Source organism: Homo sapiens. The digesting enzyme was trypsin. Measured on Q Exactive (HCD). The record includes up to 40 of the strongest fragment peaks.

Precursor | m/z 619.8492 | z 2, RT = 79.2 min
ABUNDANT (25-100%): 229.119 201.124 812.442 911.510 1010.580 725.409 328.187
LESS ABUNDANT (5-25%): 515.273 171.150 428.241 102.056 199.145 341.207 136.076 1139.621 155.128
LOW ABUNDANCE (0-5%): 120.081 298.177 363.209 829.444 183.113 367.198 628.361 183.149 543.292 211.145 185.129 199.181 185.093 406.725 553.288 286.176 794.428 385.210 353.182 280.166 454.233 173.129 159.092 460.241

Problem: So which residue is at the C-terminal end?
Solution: Lysine [K].

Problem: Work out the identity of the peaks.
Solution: 155.128 y1, 341.207 y2, 428.241 y3, 515.273 y4, 628.361 y5, 725.409 y6, 363.209 y6^2, 812.442 y7, 406.725 y7^2, 911.510 y8, 1010.580 y9, 1139.621 y10, 229.119 b2, 328.187 b3, 794.428 y7-18, 201.124 a2, 171.150 internal-VV-28, 183.149 internal-PL-28, 185.093 internal-SP, 199.145 internal-VV, 211.145 internal-PL, 280.166 internal-SPL-18, 286.176 internal-VVS, 298.177 internal-SPL, 385.210 internal-SPLS, 102.056 E immonium, 159.092 W immonium

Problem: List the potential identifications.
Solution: VEVVSPLSSWK[+8.0142], 99%

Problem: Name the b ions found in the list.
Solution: b2 and b3.